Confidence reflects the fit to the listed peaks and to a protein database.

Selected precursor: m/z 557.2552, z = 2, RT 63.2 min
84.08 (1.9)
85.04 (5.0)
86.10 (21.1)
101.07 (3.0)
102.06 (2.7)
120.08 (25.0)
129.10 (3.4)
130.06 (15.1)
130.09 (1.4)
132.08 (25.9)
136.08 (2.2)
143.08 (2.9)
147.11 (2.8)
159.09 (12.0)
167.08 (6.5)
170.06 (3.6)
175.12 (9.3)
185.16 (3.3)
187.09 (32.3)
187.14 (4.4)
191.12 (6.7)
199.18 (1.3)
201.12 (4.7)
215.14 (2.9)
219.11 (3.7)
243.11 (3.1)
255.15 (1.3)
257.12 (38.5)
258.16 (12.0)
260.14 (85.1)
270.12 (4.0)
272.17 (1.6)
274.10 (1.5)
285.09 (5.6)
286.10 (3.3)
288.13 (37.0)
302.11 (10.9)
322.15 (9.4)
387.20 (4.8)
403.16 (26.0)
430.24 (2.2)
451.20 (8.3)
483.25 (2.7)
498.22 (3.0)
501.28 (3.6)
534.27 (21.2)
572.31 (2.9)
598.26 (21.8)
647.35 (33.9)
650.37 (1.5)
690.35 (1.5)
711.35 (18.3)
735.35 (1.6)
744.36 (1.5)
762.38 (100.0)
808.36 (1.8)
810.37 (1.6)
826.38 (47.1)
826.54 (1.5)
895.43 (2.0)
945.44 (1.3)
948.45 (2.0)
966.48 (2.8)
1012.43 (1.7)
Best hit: TWDLFEM[Oxidation]R
Assignment confidence: 0.99
Modified residues: oxidation on M7; Molecular formula: C50H72N12O15S; Explained intensity: 71%; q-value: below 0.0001; Protein's organism: Sordaria macrospora; Stretches of unproven order: T1-W2
Ion assignments: 175.12 is y1; 322.15 is y2; 451.20 is y3; 598.26 is y4; 711.35 is y5; 826.38 is y6; 288.13 is b2; 403.16 is b3; 258.16 is y2-CH4SO; 387.20 is y3-CH4SO; 534.27 is y4-CH4SO; 647.35 is y5-CH4SO; 762.38 is y6-CH4SO; 808.36 is y6-H2O; 948.45 is y7-CH4SO; 498.22 is y7-NH3 2+; 270.12 is b2-H2O; 260.14 is a2; 302.11 is internal WD; 86.10 is imm. L/I; 102.06 is imm. E; 120.08 is imm. F; 159.09 is imm. W

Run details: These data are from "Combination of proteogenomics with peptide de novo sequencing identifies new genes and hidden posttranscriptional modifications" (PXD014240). Species sampled: Sordaria macrospora. Conditions of this sample: strain: R19027 (wild type); genotype: wild type; genome: PRJNA391581; material: mycelium; time: 7 days; medium: BMM liquid medium; method: trypsin digestion, pH 8. The proteins underwent trypsin digestion.